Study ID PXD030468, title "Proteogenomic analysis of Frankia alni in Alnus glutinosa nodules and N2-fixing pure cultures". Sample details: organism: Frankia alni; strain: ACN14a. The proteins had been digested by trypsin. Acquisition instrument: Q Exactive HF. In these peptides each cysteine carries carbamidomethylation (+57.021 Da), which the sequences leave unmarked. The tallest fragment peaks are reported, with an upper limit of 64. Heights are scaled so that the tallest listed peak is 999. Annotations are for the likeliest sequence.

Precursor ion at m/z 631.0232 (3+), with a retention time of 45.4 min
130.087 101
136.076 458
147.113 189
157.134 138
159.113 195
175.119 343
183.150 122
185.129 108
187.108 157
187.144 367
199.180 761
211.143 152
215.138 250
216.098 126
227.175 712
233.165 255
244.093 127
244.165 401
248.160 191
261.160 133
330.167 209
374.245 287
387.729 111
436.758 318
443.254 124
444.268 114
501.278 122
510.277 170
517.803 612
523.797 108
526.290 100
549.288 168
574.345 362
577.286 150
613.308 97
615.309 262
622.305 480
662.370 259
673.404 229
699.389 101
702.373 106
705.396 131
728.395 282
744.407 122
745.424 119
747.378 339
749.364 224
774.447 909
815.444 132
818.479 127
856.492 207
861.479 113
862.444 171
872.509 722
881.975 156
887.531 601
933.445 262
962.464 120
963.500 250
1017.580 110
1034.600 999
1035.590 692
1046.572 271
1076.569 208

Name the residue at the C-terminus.
Lysine, symbol K.

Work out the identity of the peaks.
147.113 y1, 248.160 y2, 549.288 y5, 662.370 y6, 872.509 y8, 436.758 y8^2+, 881.975 y17^2+, 615.309 b7, 728.395 b8, 856.492 b9, 510.277 b10^2+, 130.087 y1-NH3, 501.278 b10-H2O^2+, 526.290 internal PLISD, 136.076 Imm-Y

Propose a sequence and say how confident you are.
KSGGLGDLKYPLISDVTK 99%

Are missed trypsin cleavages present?
2, located after K1 and K9.

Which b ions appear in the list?
b7, b8, b9 and b10.